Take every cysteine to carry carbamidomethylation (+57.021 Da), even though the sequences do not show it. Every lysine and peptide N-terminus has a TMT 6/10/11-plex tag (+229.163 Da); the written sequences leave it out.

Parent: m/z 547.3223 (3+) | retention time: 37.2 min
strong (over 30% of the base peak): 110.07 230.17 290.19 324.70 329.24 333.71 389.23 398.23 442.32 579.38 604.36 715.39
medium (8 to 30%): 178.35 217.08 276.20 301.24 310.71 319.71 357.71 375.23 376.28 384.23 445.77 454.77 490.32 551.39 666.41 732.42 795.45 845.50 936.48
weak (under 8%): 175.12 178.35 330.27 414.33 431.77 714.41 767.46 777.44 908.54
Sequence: VIHSELQGGNK
Probability correct: 99%
Molecular formula: C66[13C]8H124N18[15N]2O21 | Precursor mass error: -0.5 ppm | Intensity explained: 85% | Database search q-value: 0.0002 | Precursor neutral mass: 1638.945 Da | Stretches of unproven order: none
Labelled peaks: [(110.07, "imm. H"), (217.08, "SE internal"), (230.17, "cleaved tag"), (290.19, "b3++"), (301.24, "a1+"), (324.70, "b4-H2O++"), (329.24, "b1+"), (333.71, "b4++"), (376.28, "y1+"), (389.23, "b5-H2O++"), (398.23, "b5++"), (414.33, "a2+"), (442.32, "b2+"), (445.77, "b6-H2O++"), (454.77, "b6++"), (490.32, "y2+"), (551.39, "a3+"), (579.38, "b3+"), (604.36, "y4+"), (666.41, "b4+"), (715.39, "y5-NH3+"), (732.42, "y5+"), (767.46, "a5+"), (777.44, "b5-H2O+"), (795.45, "b5+"), (845.50, "y6+"), (908.54, "b6+")]

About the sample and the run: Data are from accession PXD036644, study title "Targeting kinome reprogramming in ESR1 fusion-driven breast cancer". Species in the dataset: Homo sapiens and Mus musculus. The sample: material: patient-derived xenograft tumor; clinical group: ER-positive breast cancer; fraction: 04. The protein sample was treated with trypsin for digestion. Instrument and fragmentation method: LTQ Orbitrap, HCD.